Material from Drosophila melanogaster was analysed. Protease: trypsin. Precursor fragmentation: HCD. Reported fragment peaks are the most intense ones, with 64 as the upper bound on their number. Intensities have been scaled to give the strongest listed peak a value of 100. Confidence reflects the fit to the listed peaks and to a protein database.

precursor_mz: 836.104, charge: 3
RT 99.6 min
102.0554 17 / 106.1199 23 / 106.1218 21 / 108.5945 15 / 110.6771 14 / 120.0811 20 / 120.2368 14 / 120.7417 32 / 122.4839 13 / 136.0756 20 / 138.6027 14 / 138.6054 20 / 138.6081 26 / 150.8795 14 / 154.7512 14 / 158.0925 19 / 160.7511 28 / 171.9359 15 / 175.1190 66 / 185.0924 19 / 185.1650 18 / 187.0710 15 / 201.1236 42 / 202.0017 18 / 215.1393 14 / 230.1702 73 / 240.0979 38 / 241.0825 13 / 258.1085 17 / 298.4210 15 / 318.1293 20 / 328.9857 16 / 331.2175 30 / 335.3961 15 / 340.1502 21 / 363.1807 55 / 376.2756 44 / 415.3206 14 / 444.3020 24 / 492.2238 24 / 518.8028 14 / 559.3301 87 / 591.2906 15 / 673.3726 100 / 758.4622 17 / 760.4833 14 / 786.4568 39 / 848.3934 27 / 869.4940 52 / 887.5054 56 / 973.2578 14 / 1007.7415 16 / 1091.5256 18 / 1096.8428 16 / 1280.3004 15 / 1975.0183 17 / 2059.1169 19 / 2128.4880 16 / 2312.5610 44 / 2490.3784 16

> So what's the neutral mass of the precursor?
Evaluating 3 × (m/z − 1.00728) gives 2505.290 Da.

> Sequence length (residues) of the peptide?
20 amino acid residues.

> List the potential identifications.
(tmt)-TLDNLTIVTTDLEQEVEGMR (99%)

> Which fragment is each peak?
175.1190 is y_1; 363.1807 is y_3; 492.2238 is y_4; 591.2906 is y_5; 848.3934 is y_7; 331.2175 is b_1; 444.3020 is b_2; 559.3301 is b_3; 673.3726 is b_4; 786.4568 is b_5; 887.5054 is b_6; 158.0925 is y_1-NH3; 869.4940 is b_6-H2O; 758.4622 is a_5; 318.1293 is int. TTD; 102.0554 is immonium E; 230.1702 is intact tag

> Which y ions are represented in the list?
y1, y3, y4, y5 and y7.

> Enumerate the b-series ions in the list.
b1, b2, b3, b4, b5 and b6.